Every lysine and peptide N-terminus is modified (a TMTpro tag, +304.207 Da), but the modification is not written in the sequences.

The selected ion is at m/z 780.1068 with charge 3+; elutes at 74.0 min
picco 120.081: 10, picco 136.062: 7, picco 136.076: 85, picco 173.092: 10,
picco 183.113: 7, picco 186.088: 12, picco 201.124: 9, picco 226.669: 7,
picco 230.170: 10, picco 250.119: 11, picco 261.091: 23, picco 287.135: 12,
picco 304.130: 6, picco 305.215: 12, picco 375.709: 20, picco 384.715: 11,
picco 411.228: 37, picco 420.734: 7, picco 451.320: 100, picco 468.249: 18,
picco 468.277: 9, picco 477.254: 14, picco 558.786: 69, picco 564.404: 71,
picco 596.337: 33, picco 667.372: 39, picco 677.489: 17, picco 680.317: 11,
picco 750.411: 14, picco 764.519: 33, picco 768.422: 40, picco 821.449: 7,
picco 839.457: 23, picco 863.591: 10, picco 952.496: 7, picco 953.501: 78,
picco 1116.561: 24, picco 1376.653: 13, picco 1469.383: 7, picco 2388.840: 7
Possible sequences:
#1 YGAATANYMEVVSLLK | 0.99
Modifications: only the fixed ones | Formula: C94[13C]14H174N20[15N]4O30S | Monoisotopic mass: 2337.2899 Da | Cleavages seen: 13 of 15 | From protein: Glycerol-3-phosphate dehydrogenase, mitochondrial (GPD2, P43304) | Protein positions: 239-254 | Protein's organism: Homo sapiens
Fragment matches: y1 at 451.320, imm. Y at 136.076, b7 at 953.501, y2 at 564.404, b5 at 768.422, b4 at 667.372, y4 at 764.519, b3 at 596.337, b8 at 1116.561, b6 at 839.457, internal ME at 261.091, y3 at 677.489, b5-H2O at 750.411, b10 at 1376.653, internal TAN at 287.135, tag ion at 305.215, internal AN at 186.088, y5 at 863.591, internal AT at 173.092, internal SL at 201.124, b1 at 468.277, internal SL-H2O at 183.113, b6-H2O at 821.449

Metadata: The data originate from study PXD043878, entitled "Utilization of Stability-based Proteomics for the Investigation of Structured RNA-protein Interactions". Sampled organism(s): Homo sapiens. Recorded for this sample: strain: LNCaP; material: nuclear lysate. Protein cleavage by trypsin. Fragmentation by HCD; spectra measured on Orbitrap Exploris 480.